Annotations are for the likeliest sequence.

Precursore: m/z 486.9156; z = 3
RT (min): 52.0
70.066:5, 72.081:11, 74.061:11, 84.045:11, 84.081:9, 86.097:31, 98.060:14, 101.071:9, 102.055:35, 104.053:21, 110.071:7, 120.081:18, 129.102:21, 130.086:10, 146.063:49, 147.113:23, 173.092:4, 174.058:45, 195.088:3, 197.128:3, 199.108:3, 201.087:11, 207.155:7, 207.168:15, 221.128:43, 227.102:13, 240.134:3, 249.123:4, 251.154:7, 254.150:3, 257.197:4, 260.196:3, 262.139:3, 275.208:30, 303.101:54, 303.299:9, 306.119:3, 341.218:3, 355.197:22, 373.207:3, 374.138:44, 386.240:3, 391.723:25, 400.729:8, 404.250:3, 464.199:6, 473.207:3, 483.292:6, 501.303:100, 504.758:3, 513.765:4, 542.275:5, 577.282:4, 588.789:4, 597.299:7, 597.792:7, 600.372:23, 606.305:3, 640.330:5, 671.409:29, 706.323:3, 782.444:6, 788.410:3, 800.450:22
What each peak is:
70.066 → imm(P)
74.061 → y1^2
84.045 → imm(E-H2O)
84.081 → imm(K-NH3)
86.097 → imm(L/I)
102.055 → imm(E)
129.102 → y1-H2O
130.086 → y1-NH3
147.113 → y1
262.139 → y2
355.197 → b3
464.199 → y4
577.282 → y5
640.330 → b6
706.323 → y6
Peptide matches:
- KPEPSTLEISDDK	fairly high
Calculated monoisotopic mass: 1457.7250 Da | Precursor error: +0.0 ppm | Bond coverage: 7 of 12 | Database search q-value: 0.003 | Source protein: OTU domain-containing protein 4 (Otud4, B2RRE7) | Taxon: Mus musculus | Precursor neutral mass: 1457.725 Da | Order taken from the database: K1-E3, P4-T6, S10-D11

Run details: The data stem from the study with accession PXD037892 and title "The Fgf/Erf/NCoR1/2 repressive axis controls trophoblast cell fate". Organism(s): Mus musculus. Conditions of this sample: strain: TSGFP trophoblast stem cell line; material: trophoblast stem cells; genotype: Tbl1x-3xFlag overexpression; treatment: PD0325901; dose: 3 µM; extract: anti-FLAG co-immunoprecipitation of nuclear extract, on-bead digest; method: Q Exactive HF. The proteins had been digested by trypsin. Fragmentation technique: HCD.